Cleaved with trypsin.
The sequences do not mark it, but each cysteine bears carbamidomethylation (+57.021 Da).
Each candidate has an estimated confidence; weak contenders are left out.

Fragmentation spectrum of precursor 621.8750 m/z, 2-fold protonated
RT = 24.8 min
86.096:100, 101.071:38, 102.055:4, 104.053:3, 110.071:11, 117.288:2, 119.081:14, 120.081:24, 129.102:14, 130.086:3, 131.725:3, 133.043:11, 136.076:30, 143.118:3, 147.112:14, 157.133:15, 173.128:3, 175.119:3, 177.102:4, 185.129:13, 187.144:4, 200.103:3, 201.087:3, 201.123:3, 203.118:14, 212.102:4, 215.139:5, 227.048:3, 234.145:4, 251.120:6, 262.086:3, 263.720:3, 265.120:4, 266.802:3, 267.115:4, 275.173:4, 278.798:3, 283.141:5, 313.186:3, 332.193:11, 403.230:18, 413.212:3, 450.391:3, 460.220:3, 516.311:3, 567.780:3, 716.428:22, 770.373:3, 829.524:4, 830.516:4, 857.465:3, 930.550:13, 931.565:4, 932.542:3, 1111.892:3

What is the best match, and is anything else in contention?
{"IAQTISLIAGQK": "99%"}

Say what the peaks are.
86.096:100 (immonium L/I), 101.071:38 (immonium Q), 102.055:4 (n/a), 104.053:3 (n/a), 110.071:11 (n/a), 117.288:2 (n/a), 119.081:14 (n/a), 120.081:24 (n/a), 129.102:14 (y1-H2O), 130.086:3 (y1-NH3), 131.725:3 (n/a), 133.043:11 (n/a), 136.076:30 (n/a), 143.118:3 (n/a), 147.112:14 (y1), 157.133:15 (a2), 173.128:3 (int(IS-CO)), 175.119:3 (n/a), 177.102:4 (n/a), 185.129:13 (b2), 187.144:4 (int(TI-CO)), 200.103:3 (int(AQ)), 201.087:3 (n/a), 201.123:3 (int(IS)), 203.118:14 (n/a), 212.102:4 (n/a), 215.139:5 (int(TI)), 227.048:3 (n/a), 234.145:4 (n/a), 251.120:6 (n/a), 262.086:3 (n/a), 263.720:3 (n/a), 265.120:4 (n/a), 266.802:3 (n/a), 267.115:4 (n/a), 275.173:4 (y2), 278.798:3 (n/a), 283.141:5 (n/a), 313.186:3 (b3), 332.193:11 (y3), 403.230:18 (y4), 413.212:3 (n/a), 450.391:3 (n/a), 460.220:3 (n/a), 516.311:3 (y5), 567.780:3 (n/a), 716.428:22 (y7), 770.373:3 (n/a), 829.524:4 (n/a), 830.516:4 (n/a), 857.465:3 (n/a), 930.550:13 (y9), 931.565:4 (n/a), 932.542:3 (n/a), 1111.892:3 (n/a)

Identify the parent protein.
Large ribosomal subunit protein uL5 (rplE, P56033, Helicobacter pylori), residues 53 to 64.

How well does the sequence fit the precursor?
Referenced to the computed m/z of 621.8744, the error is +0.9 ppm.